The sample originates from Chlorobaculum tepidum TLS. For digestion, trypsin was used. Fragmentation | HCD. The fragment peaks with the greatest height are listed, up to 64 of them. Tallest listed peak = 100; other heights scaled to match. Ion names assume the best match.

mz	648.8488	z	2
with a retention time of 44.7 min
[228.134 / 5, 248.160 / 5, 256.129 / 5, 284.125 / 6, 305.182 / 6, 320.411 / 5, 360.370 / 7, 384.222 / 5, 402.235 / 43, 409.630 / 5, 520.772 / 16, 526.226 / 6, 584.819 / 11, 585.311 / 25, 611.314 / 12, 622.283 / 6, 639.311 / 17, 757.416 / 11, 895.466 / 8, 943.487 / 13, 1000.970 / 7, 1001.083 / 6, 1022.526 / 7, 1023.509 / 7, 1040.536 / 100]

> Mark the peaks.
248.160: y(2); 305.182: y(3); 402.235: y(4); 757.416: y(8); 943.487: y(10); 1040.536: y(11); 520.772: y(11)++; 584.819: y(12)++; 895.466: b(10); 384.222: y(4)-H2O; 1022.526: y(11)-H2O; 1023.509: y(11)-NH3; 256.129: int(PGT); 284.125: int(PGE); 526.226: int(PGEGGQ)

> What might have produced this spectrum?
GAKPGEGGQLPGTK, probability 99%

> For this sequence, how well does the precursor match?
Expected m/z 648.8490; deviation -0.2 ppm.

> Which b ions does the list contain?
b10.

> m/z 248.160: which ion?
The signal at m/z 248.160 is annotated y(2): the last 2 residues (TK), charge 1+.